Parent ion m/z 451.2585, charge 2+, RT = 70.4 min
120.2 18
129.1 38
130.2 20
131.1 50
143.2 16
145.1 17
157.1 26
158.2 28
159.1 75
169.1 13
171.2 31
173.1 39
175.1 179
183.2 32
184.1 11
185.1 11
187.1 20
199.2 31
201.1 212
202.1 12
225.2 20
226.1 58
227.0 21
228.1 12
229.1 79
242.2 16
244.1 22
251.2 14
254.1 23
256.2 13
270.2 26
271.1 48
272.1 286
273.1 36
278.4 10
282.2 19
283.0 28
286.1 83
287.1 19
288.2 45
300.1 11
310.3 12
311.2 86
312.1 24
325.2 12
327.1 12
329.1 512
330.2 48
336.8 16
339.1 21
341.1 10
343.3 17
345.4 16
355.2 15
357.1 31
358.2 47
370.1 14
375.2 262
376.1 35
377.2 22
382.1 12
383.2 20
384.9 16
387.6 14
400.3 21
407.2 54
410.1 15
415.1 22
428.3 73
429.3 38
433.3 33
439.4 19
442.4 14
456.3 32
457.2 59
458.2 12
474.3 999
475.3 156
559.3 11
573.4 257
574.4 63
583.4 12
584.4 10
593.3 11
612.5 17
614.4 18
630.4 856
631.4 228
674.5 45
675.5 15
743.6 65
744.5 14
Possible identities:
  TVAGVDAIR [0.60]
  TVAVGDAIR [0.15]
Two adjacent residues could be the other way round.
Precursor neutral mass: 900.502 Da
What each peak is under the best match: y1-17 at 158.2, a2 at 173.1, y1 at 175.1, b2 at 201.1, a3 at 244.1, b3 at 272.1, y2 at 288.2, b4-18 at 311.2, b4 at 329.1, b5 at 428.3, y4-18 at 456.3, y4-17 at 457.2, y4-17 iso1 at 458.2, y4 at 474.3, y4 iso1 at 475.3, y5 at 573.4, y5 iso1 at 574.4, y6 at 630.4, y6 iso1 at 631.4

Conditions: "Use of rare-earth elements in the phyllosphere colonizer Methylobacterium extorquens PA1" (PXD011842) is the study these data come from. Sample source (organism): Methylorubrum extorquens PA1. The study examines how rare-earth elements such as La3+ regulate methanol dehydrogenases and other proteins in the phyllosphere bacterium Methylobacterium extorquens PA1. Proteomes of bacteria recovered from Arabidopsis thaliana leaves (in planta) were compared with those of bacteria grown on plates, and La3+-regulated proteins were identified in defined media. Recorded for this sample: strain: PA1; material: bacterial cells. Digestion of the proteins employed trypsin. Acquisition details: instrument Orbitrap Fusion, fragmentation HCD. The fragment scans are low resolution (about ±0.5 m/z).